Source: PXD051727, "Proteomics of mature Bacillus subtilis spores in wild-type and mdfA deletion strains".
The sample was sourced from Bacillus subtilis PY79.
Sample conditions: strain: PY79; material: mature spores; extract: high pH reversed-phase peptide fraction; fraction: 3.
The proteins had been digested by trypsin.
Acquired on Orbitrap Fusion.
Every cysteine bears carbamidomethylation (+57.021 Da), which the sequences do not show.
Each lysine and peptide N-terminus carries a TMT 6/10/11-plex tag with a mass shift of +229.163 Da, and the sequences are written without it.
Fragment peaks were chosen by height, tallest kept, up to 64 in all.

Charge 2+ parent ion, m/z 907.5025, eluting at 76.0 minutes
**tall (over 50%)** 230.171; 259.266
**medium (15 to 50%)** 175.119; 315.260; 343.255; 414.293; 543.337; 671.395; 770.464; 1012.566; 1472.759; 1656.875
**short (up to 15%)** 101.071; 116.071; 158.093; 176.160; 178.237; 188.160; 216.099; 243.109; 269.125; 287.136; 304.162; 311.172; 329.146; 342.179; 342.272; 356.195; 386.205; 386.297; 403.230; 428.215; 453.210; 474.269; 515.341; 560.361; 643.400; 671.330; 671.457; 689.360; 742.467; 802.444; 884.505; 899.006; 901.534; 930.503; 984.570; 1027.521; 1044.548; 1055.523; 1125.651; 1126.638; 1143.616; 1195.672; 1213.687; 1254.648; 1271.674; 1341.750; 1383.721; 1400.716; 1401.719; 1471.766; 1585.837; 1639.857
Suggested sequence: IAEQVNQLSQAVER
Match confidence: very high, 99%
Alternative assignments: none in contention
PTMs: only the fixed ones | Formula: C74[13C]4H133N22[15N]O26 | Precursor mass error: +0.4 ppm | Bond coverage: 12 of 13 | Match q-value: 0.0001 | Protein match: Protein YxeE (yxeE, P54944) | Location: 78-91 | Observed mass: 1812.990 Da
Assignments:
imm Q 101.071
y_1-NH3 158.093
y_1 175.119
internal-SQ 216.099
tag ion 230.171
internal-NQ 243.109
y_2-NH3 287.136
y_2 304.162
a_1 315.260
internal-AEQ 329.146
internal-QVN 342.179
b_1 343.255
internal-NQL 356.195
y_3-NH3 386.205
a_2 386.297
y_3 403.230
b_2 414.293
internal-AEQV 428.215
y_4 474.269
a_3 515.341
b_3 543.337
a_4 643.400
b_4 671.395
y_6 689.360
a_5 742.467
b_5 770.464
y_7 802.444
b_6 884.505
y_8 930.503
a_7 984.570
b_7 1012.566
y_9-NH3 1027.521
y_9 1044.548
b_8 1125.651
y_10 1143.616
y_11-NH3 1254.648
y_11 1271.674
y_12 1400.716
y_12 iso1 1401.719
y_13 1471.766